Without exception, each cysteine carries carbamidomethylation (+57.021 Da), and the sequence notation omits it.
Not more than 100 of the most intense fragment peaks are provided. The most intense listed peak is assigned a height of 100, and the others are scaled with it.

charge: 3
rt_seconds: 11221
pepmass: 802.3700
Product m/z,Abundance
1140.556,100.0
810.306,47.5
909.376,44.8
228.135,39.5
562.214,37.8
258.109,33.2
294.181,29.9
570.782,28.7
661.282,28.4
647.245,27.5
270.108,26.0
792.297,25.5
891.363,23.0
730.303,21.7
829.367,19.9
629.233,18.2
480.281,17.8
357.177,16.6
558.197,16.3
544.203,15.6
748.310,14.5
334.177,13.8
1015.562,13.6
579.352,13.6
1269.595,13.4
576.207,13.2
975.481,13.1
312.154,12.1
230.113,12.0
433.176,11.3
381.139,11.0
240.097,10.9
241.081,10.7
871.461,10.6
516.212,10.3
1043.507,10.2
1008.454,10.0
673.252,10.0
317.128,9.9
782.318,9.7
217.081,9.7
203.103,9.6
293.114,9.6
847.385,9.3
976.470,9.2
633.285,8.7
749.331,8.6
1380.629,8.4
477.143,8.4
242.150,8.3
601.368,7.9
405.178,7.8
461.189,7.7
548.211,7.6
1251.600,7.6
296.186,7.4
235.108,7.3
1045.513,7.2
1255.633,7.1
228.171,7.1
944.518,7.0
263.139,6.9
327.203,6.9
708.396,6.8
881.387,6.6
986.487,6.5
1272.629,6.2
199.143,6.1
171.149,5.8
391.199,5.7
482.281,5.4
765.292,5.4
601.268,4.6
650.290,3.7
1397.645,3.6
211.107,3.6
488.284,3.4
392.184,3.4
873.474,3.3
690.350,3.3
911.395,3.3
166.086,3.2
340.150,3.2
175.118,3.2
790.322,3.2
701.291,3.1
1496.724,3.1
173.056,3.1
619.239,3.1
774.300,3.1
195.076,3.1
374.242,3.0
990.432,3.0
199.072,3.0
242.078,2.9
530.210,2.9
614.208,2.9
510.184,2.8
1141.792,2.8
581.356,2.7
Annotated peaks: 166.09 [y1 +F], 294.18 [y2 +K], 480.28 [y4 +SV], 579.35 [y5 +V], 708.40 [y6 +E], 871.46 [y7 +Y], 986.49 [y8 +D], 1043.51 [y9 +G], 1140.56 [y10 +P], 570.78 [y10(2+)], 1269.60 [y11 +E], 1397.65 [y12 +Q], 1496.72 [y13 +V], 173.06 [b2 +DG], 477.14 [b5 +SCG], 576.21 [b6 +V], 647.25 [b7 +A], 810.31 [b8 +Y], 909.38 [b9 +V], 1008.45 [b10 +V], 1251.60 [y11-H2O], 1380.63 [y12-NH3], 242.08 [b3-H2O], 558.20 [b6-H2O], 629.23 [b7-H2O], 792.30 [b8-H2O], 891.36 [b9-H2O], 990.43 [b10-H2O], 548.21 [a6], 782.32 [a8], 881.39 [a9], 171.15 [int. VV-CO], 199.14 [int. VV], 228.14 [int. VQ], 228.17 [int. VK], 230.11 [int. QE-CO], 235.11 [int. AY], 240.10 [int. QE-H2O], 258.11 [int. QE], 263.14 [int. YV], 270.11 [int. PGD], 293.11 [int. YE], 317.13 [int. CGV], 327.20 [int. VVQ], 334.18 [int. VAY], 357.18 [int. VQE], 391.20 [int. GVAY], 392.18 [int. YEV], 562.21 [int. PGDYE], 661.28 [int. PGDYEV]
Possible identities:
1) DGSCGVAYVVQEPGDYEVSVKF (99%)
Chemical formula: C106H157N25O37S
Calculated monoisotopic mass: 2404.0893 Da
Error: -0.5 ppm
Explained intensity: 69%
Backbone bonds with an ion: 17 of 21
From protein: Filamin-A (FLNA, P21333)
Location: 2290-2311
Taxon: Homo sapiens

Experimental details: Sample species: Homo sapiens. Sample conditions: material: saphenous vein tissue; clinical group: normal saphenous vein; extract: 4 M guanidine hydrochloride extract. Fragment ions were generated by HCD.